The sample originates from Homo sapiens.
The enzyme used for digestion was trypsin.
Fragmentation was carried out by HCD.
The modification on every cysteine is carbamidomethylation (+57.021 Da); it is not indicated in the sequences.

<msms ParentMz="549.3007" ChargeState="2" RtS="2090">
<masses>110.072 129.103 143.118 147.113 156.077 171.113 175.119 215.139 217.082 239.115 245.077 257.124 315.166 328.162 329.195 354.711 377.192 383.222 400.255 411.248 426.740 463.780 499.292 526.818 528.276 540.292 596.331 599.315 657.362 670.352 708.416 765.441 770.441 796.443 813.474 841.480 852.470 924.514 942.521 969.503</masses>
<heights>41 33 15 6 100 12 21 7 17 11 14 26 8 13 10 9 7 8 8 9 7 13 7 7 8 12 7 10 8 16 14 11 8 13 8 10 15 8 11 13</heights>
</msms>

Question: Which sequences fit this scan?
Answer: KGEIAASIATH
Confidence: 99%

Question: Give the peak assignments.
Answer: 156.077 -> y1, 110.072 -> immonium H, 257.124 -> y2, 670.352 -> y7, 969.503 -> y10, 328.162 -> y3, 540.292 -> precursor-18^2, 942.521 -> b10, 239.115 -> y2-18, 841.480 -> b9, 599.315 -> y6, 383.222 -> y8-18^2, 315.166 -> b3, 770.441 -> b8, 657.362 -> b7, 924.514 -> b10-18, 528.276 -> y5, 499.292 -> b5

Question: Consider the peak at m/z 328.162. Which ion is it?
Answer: m/z: 328.162 | Ion: y3 | Description: the last 3 residues (ATH), charge 1+

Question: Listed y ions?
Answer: y1, y2, y3, y5, y6, y7 and y10.

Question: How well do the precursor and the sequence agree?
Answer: The calculated m/z is 549.3011, so the error is -0.8 ppm.

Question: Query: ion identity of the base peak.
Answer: The identity of the m/z 156.077 peak is y1: the last residue (H), charge 1+.